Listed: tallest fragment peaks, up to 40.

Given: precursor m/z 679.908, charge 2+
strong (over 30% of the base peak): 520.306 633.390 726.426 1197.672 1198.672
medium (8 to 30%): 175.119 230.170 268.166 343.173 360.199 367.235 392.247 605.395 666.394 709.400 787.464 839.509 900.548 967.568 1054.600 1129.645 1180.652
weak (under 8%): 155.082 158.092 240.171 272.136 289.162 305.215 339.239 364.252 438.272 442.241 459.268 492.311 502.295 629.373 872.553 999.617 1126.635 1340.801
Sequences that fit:
#1 (tmtpro)-SQLPGIVAGGR, confident
Chemical formula: C53[13C]7H104N16[15N]2O17
Intensity explained: 65%
Bond coverage: 9 of 10
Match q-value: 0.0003
Order taken from the database: none
Marked peaks:
726.426 → y8
633.390 → b3
520.306 → b2
787.464 → b5
392.247 → b1
900.548 → b6
709.400 → y8-NH3
839.509 → y9
605.395 → a3
175.119 → y1
967.568 → y10
268.166 → internal LPG
360.199 → y4
367.235 → internal PGIV
343.173 → y4-NH3
459.268 → y5
305.215 → intact tag
872.553 → a6
272.136 → y3-NH3
999.617 → b7
158.092 → y1-NH3
492.311 → a2
289.162 → y3
502.295 → b2-H2O
438.272 → internal PGIVA
155.082 → internal PG
629.373 → y7
364.252 → a1
442.241 → y5-NH3

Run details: The sample comes from Mus musculus. The proteins were cleaved with trypsin. These spectra were measured on Orbitrap Fusion Lumos.